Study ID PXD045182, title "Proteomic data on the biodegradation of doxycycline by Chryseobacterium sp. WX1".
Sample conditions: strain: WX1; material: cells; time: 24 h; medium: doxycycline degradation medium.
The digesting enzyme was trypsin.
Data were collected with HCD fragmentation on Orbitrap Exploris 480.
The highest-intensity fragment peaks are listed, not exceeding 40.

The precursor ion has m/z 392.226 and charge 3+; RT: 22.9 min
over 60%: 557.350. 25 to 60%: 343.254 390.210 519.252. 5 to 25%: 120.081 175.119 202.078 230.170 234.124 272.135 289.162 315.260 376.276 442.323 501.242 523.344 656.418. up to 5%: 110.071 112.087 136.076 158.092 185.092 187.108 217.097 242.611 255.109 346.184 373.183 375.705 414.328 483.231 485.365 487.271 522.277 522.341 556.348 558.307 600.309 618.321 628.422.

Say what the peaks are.
175.119 (y1+ +R), 289.162 (y2+ +N), 390.210 (y3+ +T), 519.252 (y4+ +E), 618.321 (y5+ +V), 343.254 (b1+ +[+229.1629]-L), 442.323 (b2+ +V), 557.350 (b3+ +D), 656.418 (b4+ +V), 158.092 (y1-NH3+), 272.135 (y2-NH3+), 373.183 (y3-NH3+), 501.242 (y4-H2O+), 600.309 (y5-H2O+), 315.260 (a1+), 414.328 (a2+), 628.422 (a4+), 112.087 (R-NH3 immonium), 230.170 (cleaved tag)

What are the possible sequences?
[+229.1629]-LVDVETNR
Assignment confidence: secure, 99%

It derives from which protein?
NADH-quinone oxidoreductase subunit I (nuoI, A0A1Z3W833, Chryseobacterium indologenes), residues 145 to 152 (not unique: other genes encoding it, 1).

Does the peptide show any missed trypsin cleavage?
Missed sites: 0.